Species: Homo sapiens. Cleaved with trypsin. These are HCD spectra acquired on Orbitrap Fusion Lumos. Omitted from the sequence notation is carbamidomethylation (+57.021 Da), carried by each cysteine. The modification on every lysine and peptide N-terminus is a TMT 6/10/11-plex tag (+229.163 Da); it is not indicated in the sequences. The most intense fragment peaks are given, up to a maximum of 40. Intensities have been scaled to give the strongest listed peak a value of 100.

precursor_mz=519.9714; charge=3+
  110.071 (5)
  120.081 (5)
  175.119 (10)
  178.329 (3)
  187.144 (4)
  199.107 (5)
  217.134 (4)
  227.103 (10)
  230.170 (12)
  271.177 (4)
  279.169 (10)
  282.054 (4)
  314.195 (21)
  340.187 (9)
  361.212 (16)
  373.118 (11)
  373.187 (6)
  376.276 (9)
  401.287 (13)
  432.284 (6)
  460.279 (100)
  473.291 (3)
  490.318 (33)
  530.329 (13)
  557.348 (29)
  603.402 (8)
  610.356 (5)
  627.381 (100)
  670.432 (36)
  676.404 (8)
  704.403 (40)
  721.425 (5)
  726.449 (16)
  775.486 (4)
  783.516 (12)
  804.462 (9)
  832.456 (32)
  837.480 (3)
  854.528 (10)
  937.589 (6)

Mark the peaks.
- 175.119: y1 +R
- 401.287: y3 +IL
- 530.329: y4 +E
- 627.381: y5 +P
- 314.195: y5^2
- 726.449: y6 +V
- 361.212: b1 +M
- 460.279: b2 +V
- 704.403: b4 +PF
- 832.456: b5 +Q
- 271.177: y2-NH3
- 610.356: y5-NH3
- 837.480: y7-NH3
- 432.284: a2
- 676.404: a4
- 804.462: a5
- 199.107: int PE-CO
- 227.103: int PE
- 340.187: int PEI
- 373.187: int PFQ
- 120.081: imm. F
- 230.170: whole tag

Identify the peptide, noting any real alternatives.
MVPFQVPEILR
Assignment confidence: confident, 99%
Likely interfering peptide: VLDIIATINK (3+), giving y1 376.276, y2 490.318, b3 557.348, y3 603.402, b4 670.432, y5 775.486, b5 783.516